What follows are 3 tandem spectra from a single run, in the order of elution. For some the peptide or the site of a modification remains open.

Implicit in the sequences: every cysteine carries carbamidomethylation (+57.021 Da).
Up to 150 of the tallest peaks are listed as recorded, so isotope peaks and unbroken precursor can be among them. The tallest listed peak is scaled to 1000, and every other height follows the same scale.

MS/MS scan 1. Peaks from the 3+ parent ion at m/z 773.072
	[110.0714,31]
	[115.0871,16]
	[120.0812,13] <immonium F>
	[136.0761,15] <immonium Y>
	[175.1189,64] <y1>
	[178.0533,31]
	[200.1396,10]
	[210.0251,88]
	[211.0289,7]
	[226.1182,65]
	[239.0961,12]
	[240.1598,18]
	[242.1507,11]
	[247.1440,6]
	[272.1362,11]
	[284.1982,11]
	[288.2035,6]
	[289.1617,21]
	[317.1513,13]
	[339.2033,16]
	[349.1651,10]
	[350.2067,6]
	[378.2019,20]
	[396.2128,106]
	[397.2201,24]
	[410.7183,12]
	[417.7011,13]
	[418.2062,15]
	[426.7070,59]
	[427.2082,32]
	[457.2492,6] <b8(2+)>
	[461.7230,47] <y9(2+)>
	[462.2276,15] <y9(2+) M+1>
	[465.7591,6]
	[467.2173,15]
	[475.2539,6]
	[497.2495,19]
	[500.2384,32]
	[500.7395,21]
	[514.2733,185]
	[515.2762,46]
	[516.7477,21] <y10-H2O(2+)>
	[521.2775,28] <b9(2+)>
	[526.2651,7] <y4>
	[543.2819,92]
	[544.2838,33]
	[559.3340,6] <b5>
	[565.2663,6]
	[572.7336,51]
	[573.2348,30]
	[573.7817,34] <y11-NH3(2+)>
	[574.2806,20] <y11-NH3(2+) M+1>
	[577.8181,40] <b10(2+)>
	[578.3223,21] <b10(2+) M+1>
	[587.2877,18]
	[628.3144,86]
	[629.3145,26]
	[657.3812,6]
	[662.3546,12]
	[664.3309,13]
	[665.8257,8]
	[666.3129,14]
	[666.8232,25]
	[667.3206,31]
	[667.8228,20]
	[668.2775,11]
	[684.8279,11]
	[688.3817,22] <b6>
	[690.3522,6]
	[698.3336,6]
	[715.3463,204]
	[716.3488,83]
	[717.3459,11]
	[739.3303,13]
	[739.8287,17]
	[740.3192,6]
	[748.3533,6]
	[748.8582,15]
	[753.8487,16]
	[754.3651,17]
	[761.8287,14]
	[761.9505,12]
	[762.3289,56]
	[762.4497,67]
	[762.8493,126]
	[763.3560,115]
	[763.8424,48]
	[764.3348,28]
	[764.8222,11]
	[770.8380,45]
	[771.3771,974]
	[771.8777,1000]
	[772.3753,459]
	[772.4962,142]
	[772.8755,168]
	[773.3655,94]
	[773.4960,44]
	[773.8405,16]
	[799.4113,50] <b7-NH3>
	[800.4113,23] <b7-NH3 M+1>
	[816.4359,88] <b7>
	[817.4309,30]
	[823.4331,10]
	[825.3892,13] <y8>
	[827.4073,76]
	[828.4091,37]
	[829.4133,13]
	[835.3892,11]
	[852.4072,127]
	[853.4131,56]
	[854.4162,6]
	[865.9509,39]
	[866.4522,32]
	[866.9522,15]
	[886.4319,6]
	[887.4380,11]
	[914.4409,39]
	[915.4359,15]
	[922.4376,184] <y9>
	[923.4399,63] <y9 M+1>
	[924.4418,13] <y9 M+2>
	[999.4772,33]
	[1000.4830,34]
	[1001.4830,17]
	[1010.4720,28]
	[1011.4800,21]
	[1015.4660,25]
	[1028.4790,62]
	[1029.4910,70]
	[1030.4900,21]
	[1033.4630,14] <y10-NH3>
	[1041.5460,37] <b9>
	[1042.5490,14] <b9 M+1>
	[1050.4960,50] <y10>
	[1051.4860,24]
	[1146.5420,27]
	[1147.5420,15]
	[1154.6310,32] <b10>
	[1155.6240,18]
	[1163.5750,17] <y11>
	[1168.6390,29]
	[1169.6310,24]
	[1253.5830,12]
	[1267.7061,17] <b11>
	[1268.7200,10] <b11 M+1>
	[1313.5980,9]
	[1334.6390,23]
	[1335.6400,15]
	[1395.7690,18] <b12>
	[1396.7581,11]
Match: RALFAEQPQLIQPGGNAYTSR
Estimated probability: 0.90

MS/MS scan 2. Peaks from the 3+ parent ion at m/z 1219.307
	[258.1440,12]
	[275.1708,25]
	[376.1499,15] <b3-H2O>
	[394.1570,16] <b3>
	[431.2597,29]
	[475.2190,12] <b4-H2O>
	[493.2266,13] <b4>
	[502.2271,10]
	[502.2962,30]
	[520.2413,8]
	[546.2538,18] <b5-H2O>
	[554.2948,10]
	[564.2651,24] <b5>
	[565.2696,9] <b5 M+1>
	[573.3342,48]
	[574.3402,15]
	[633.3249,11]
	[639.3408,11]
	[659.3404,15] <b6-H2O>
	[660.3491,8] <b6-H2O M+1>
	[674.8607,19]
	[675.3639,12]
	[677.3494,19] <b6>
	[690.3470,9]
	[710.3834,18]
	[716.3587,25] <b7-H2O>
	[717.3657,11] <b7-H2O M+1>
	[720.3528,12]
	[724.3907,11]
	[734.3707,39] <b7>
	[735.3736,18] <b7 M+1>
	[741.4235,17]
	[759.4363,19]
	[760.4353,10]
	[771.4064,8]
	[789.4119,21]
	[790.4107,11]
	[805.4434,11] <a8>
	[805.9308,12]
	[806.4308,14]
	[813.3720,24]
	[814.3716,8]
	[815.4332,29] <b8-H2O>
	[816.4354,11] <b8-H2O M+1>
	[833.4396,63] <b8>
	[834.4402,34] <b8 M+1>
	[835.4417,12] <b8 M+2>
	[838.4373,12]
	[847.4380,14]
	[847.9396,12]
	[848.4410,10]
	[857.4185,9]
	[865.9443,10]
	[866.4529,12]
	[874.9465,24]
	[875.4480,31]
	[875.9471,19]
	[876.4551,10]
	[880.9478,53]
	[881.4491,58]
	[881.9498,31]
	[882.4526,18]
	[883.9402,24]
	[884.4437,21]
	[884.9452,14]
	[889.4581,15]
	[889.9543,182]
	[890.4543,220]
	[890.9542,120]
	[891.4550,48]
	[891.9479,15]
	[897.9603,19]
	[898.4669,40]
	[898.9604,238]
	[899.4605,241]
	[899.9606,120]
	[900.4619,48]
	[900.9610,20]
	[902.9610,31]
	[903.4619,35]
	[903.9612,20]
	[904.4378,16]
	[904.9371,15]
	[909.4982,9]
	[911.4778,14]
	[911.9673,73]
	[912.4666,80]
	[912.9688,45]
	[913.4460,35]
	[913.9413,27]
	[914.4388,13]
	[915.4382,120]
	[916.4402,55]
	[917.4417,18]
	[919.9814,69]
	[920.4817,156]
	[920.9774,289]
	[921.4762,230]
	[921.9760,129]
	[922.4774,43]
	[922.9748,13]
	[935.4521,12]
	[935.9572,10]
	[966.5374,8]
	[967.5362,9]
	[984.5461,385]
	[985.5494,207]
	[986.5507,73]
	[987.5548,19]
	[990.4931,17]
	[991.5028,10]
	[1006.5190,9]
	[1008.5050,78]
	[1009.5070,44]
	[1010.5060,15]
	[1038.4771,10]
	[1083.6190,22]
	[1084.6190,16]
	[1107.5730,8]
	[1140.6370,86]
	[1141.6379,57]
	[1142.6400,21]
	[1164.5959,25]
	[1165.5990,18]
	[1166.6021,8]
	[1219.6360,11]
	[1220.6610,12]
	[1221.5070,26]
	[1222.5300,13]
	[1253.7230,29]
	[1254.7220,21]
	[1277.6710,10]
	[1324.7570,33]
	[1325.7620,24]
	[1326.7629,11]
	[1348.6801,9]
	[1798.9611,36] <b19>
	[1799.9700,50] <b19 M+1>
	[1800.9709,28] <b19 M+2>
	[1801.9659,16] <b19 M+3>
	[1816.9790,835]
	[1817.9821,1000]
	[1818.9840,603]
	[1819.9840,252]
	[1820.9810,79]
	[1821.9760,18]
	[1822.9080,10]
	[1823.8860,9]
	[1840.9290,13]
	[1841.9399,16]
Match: ETYVALGVPGASVAAGVQKMKEAALDIVNDPN[+0.9840]GITR
Estimated probability: 0.35
Runners-up: ETYVALGVPGASVAAGVQKMKEAALDIVNDPNGITR selected as M+1 [0.15]; ETYVALGVPGASVAAGVQKMKEAALDIVN[+0.9840]DPNGITR [0.10]; something else [0.40]
Deamidation and a 13C precursor both add about 1 Da.

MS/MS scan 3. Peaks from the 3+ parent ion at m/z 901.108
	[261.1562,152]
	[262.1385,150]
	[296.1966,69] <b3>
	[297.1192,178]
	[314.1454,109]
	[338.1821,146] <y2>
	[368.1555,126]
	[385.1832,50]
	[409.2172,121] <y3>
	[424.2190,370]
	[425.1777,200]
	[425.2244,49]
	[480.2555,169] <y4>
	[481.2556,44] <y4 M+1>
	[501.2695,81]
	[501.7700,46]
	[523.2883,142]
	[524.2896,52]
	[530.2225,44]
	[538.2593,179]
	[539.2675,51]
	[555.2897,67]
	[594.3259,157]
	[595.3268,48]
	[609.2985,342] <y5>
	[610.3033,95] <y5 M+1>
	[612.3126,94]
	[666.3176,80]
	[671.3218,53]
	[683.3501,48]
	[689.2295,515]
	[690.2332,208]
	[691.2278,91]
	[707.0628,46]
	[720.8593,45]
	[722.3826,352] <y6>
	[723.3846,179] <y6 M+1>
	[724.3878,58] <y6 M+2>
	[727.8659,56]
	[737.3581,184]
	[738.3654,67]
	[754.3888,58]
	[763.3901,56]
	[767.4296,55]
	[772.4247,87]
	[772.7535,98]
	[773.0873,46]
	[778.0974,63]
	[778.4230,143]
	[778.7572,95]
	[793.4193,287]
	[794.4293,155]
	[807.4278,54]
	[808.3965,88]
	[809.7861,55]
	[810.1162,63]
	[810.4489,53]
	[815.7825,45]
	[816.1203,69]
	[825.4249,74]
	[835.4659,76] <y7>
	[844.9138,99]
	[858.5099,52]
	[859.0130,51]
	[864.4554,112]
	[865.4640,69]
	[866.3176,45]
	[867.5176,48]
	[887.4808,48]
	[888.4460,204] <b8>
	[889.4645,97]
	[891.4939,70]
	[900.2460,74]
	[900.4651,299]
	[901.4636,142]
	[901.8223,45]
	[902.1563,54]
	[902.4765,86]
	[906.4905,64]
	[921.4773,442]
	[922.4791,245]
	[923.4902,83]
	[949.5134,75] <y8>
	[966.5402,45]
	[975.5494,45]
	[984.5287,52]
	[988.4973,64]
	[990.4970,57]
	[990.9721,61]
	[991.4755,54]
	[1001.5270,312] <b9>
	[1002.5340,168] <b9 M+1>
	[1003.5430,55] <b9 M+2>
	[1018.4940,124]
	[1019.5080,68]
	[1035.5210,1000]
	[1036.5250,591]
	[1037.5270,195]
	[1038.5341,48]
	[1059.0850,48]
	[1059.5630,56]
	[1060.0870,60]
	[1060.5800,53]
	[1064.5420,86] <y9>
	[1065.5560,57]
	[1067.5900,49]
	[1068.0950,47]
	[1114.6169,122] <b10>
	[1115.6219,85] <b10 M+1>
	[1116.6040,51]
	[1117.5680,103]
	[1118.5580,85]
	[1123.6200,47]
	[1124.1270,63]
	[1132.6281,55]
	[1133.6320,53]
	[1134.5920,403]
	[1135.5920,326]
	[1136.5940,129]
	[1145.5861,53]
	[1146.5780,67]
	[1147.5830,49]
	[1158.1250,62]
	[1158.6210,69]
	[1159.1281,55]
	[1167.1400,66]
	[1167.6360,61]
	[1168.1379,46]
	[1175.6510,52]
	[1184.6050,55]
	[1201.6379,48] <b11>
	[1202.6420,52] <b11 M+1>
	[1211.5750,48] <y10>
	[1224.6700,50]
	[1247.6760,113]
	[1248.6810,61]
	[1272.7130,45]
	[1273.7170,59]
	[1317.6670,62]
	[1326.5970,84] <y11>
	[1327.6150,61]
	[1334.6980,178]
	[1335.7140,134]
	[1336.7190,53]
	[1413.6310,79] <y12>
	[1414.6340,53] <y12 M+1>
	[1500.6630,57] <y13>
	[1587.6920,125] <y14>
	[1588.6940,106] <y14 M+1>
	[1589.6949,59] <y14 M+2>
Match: PVVFTTENILSSSDM[+15.9949]DNLIEAAYR
Estimated probability: 0.99

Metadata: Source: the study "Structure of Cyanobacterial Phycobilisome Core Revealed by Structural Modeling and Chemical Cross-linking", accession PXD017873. The origin of the sample is Synechocystis sp. PCC 6803 substr. GT-S. Experimental condition: treatment: BS3 chemical cross-linking. Protease used: trypsin. The mass spectrometer was Q Exactive HF.